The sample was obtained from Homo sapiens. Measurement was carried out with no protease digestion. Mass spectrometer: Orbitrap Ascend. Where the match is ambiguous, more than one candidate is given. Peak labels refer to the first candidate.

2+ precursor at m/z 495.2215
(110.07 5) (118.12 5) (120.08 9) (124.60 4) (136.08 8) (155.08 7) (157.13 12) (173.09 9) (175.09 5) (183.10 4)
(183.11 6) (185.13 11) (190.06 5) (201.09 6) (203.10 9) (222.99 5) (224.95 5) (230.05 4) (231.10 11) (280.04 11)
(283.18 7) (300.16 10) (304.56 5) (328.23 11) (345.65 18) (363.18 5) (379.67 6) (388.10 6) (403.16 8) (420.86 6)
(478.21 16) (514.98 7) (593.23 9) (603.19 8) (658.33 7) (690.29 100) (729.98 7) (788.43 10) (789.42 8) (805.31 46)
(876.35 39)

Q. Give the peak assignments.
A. 363.18 -> y3, 478.21 -> y4, 593.23 -> y5, 690.29 -> y6, 345.65 -> y6^2+, 805.31 -> y7, 403.16 -> y7^2+, 876.35 -> y8, 185.13 -> b2, 300.16 -> b3, 157.13 -> a2

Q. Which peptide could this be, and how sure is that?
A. IADPDDRGM
How sure: confident